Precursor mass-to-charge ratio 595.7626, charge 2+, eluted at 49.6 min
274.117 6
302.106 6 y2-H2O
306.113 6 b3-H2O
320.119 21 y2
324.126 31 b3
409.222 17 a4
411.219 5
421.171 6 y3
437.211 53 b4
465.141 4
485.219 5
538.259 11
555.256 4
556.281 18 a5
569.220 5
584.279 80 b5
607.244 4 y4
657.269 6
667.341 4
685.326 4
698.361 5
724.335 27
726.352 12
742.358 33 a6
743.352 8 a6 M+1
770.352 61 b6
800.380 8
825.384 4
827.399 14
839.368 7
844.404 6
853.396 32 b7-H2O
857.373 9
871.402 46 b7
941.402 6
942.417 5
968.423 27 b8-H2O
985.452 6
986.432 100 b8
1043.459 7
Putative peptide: GEHIFWTDW
Assignment confidence: 0.99
Close rivals: n/a
Mods: none
Chemical formula: C58H71N13O15
Calculated monoisotopic mass: 1189.5193 Da
Precursor mass error: -7.2 ppm
Intensity explained: 76%
Protein: Prolow-density lipoprotein receptor-related protein 1 (LRP1, Q07954)
Organism: Homo sapiens

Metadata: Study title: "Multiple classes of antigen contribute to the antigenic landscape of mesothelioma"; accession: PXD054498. The sample derives from Homo sapiens. The peptides were analyzed without enzymatic digestion. Mass spectrometer used: Bruker Daltonics timsTOF series.